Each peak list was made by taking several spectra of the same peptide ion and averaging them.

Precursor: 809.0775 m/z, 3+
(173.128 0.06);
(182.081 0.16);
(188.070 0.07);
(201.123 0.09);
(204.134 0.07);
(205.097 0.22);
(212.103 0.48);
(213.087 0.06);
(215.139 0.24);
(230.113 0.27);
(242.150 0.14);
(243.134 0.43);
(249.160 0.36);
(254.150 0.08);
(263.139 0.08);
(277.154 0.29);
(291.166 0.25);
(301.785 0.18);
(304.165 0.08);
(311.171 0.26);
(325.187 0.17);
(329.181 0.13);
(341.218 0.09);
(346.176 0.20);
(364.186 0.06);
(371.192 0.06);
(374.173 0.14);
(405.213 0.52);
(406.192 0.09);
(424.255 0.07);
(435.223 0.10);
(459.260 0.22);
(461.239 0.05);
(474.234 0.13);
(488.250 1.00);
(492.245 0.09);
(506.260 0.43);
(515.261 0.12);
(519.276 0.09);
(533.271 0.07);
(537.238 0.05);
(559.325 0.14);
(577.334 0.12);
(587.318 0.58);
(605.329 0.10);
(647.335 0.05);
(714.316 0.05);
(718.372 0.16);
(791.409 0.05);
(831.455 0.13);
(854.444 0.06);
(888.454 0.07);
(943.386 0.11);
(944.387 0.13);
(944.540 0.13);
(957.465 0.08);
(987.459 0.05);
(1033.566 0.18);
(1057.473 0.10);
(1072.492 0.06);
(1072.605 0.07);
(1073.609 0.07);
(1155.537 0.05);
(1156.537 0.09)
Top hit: LEMYLHEAQTHQLLAQLDSGK, firm, 99%
Modifications: none | Molecular formula: C106H169N29O34S | Explained intensity: 23% | Bonds covered: 15 of 20 | Source protein: DNA-binding transcriptional dual regulator OxyR (oxyR, P0ACQ4) | Organism: Escherichia coli | Order not shown by the fragments: L1-E2, H6-A8, Q9-T10, G20-K21
Peak labels:
- b2, 243.134
- y3, 291.166
- a2, 215.139
- a3, 346.176
- y7, 718.372
- b3, 374.173
- y8, 831.455
- y9, 944.540
- y11²⁺, 605.329
- y4, 406.192
- y5, 519.276
- y16²⁺, 888.454
- y2, 204.134
- y10+i, 1073.609
- y10, 1072.605
- y6, 647.335
- b8, 987.459
- b4, 537.238

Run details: Sample origin: Escherichia coli. Fragmentation technique: HCD.